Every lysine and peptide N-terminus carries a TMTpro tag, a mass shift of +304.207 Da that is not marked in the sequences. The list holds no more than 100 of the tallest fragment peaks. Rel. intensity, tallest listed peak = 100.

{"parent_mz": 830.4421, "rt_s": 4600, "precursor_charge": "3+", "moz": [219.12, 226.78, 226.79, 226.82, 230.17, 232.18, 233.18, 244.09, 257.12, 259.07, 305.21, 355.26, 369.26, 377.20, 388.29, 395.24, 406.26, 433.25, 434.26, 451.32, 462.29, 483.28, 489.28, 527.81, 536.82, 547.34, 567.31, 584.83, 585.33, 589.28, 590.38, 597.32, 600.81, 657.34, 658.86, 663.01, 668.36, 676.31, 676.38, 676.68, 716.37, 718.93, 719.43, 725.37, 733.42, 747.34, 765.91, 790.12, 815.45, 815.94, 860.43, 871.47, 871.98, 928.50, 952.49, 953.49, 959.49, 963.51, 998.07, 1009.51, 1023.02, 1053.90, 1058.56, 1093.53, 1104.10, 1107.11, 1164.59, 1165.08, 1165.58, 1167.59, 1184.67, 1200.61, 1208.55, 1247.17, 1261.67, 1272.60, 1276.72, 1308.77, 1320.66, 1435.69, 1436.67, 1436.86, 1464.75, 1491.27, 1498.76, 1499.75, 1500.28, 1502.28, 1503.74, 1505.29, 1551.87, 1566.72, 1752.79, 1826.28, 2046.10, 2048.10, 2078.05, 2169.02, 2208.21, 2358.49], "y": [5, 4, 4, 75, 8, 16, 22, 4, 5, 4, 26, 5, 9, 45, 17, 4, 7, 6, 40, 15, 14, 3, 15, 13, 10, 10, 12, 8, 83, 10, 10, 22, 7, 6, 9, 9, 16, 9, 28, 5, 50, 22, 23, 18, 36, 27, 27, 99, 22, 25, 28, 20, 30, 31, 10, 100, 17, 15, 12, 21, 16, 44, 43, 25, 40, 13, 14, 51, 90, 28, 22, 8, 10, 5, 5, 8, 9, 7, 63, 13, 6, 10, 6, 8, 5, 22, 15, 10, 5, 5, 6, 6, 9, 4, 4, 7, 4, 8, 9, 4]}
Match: KGEMN(deam)FDVVIASPDAMR, probability 99%
Calculated mass: 2488.2951 Da | Cleavages seen: 12 of 16 | Precursor neutral mass: 2488.304 Da | Order not shown by the fragments: G2-E3, P13-D14, A15-R17
Fragment annotation:
* 305.21 = cleaved tag
* 369.26 = b1^2
* 377.20 = y3
* 462.29 = b3^2
* 527.81 = b4^2
* 585.33 = b5^2
* 589.28 = y5
* 658.86 = b6^2
* 676.31 = y6
* 716.37 = b7^2
* 747.34 = y7
* 765.91 = b8^2
* 815.45 = b9^2
* 815.94 = b9^2 isotope
* 860.43 = y8
* 871.98 = b10^2
* 959.49 = y9
* 1058.56 = y10
* 1320.66 = y12
* 1435.69 = y13
* 1566.72 = y14
* 1752.79 = y16

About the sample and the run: The digest was prepared with trypsin. These spectra were measured on Orbitrap Fusion Lumos.